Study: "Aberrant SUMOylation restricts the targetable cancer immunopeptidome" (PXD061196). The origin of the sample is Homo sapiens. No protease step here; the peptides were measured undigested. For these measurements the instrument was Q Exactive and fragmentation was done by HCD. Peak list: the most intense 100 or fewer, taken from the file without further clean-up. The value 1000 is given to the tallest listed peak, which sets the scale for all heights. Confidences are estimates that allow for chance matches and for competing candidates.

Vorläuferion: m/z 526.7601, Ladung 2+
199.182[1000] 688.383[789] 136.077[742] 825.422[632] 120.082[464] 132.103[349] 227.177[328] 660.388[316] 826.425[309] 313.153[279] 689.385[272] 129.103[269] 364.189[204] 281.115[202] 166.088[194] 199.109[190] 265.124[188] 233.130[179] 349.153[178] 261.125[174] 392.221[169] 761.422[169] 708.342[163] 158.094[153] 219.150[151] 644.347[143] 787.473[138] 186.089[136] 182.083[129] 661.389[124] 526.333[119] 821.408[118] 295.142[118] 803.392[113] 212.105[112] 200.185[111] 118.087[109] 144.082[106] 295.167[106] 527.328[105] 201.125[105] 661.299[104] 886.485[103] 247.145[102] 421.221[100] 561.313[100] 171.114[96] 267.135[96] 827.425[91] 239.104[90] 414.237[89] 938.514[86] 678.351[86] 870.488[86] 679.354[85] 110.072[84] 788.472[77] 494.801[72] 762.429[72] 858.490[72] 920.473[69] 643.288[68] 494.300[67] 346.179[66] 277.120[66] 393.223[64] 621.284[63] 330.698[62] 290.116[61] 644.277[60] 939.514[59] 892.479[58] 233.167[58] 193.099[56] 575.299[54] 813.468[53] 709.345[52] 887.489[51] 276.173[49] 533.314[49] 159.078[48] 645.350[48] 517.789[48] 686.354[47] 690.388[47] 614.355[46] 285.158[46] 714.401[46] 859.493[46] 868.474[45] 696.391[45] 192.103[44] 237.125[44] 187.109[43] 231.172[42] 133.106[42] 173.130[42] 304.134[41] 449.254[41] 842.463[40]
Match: NAYPNTPYI - very strong
Mods: none; Molecular formula: C49H69N11O15; Calculated mass: 1051.4975 Da; Matched intensity: 16%; Bond coverage: 5 of 8; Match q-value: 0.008; From protein: Protein transport protein Sec31A (SEC31A, O94979); Protein's organism: Homo sapiens; Neutral mass: 1051.506 Da; Order not shown by the fragments: N1-A2, P4-T6
Peak labels: [(132.10, "y(1)"), (295.17, "y(2)"), (392.22, "y(3)"), (186.09, "b(2)"), (349.15, "b(3)"), (661.30, "b(6)"), (686.35, "y(6)-H2O"), (643.29, "b(6)-H2O"), (644.28, "b(6)-NH3"), (158.09, "a(2)"), (136.08, "imm Y"), (133.11, "y(1) isotope"), (393.22, "y(3) isotope")]